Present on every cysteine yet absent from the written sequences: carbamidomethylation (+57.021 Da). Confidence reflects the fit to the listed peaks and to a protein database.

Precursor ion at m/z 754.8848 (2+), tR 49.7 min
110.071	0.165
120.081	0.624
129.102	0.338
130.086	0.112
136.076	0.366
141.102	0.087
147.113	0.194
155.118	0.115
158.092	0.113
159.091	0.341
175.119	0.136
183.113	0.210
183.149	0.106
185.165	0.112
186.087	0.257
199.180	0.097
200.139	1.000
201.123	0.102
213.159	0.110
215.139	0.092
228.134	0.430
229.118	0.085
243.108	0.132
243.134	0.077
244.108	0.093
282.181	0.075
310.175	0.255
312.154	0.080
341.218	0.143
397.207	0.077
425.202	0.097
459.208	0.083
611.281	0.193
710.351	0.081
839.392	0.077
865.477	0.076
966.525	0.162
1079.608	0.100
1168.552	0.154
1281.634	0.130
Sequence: NLLDTLEVWDYK
Posterior probability: 99%
Mods: none
Calculated monoisotopic mass: 1507.7559 Da
Precursor error: -0.5 ppm
Intensity explained: 60%
Backbone bonds with an ion: 8 of 11
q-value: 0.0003
Protein match: DNA replication and repair protein RecF (recF, A3DHZ7)
Location: 173-184
Protein's organism: Acetivibrio thermocellus
Neutral mass: 1507.755 Da
Residues whose order the peaks leave open: N1-L2, D4-L6
Peaks accounted for:
y1: 147.113
y2: 310.175
y3: 425.202
y4: 611.281
y5: 710.351
y6: 839.392
y9: 1168.552
y10: 1281.634
b2: 228.134
b3: 341.218
y1-H2O: 129.102
y1-NH3: 130.086
a2: 200.139
int LD-CO: 201.123
int TL: 215.139
int LD: 229.118
int LE: 243.134
int DTLE: 459.208
immonium Y: 136.076
immonium W: 159.091

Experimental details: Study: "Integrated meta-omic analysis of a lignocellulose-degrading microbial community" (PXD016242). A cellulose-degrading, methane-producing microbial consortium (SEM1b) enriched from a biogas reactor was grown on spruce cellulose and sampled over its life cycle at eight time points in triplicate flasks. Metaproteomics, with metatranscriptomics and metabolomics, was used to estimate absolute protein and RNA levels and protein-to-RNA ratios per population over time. The sample: organism: SEM1b microbial consortium (Ruminiclostridium thermocellum, Coprothermobacter proteolyticus, Methanothermobacter thermautotrophicus and others); material: cells from culture; medium: spruce cellulose medium; time: 18 h. Enzyme: trypsin. Instrument used: Q Exactive. Fragmentation used: HCD.